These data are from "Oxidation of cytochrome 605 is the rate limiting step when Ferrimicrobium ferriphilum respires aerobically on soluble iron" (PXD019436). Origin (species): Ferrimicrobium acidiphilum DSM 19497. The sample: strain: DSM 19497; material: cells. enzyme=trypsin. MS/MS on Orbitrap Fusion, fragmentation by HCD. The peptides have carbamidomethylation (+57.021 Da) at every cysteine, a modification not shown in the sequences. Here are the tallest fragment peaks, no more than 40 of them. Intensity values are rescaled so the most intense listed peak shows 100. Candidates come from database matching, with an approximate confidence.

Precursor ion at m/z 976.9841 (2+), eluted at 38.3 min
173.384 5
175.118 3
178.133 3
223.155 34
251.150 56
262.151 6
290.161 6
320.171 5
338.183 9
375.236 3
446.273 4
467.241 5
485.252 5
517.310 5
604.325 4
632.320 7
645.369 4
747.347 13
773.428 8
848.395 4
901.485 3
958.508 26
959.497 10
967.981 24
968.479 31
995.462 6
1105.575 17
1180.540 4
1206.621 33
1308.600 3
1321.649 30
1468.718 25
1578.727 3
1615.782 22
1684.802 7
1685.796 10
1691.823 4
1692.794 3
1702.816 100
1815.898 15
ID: HLSFFDTFGQQQAAISR
Probability correct: 0.99
Bond coverage: 16 of 16 | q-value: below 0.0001
Marked peaks:
175.118 y1
223.155 a2
251.150 b2
262.151 y2
320.171 b3-H2O
338.183 b3
375.236 y3
446.273 y4
467.241 b4-H2O
485.252 b4
517.310 y5
604.325 a5
632.320 b5
645.369 y6
747.347 b6
773.428 y7
848.395 b7
901.485 y8
958.508 y9
967.981 parent-H2O^2
968.479 parent-NH3^2
995.462 b8
1105.575 y10
1180.540 b10
1206.621 y11
1308.600 b11
1321.649 y12
1468.718 y13
1578.727 b14
1615.782 y14
1684.802 y15-H2O
1685.796 y15-NH3
1691.823 b15
1702.816 y15
1815.898 y16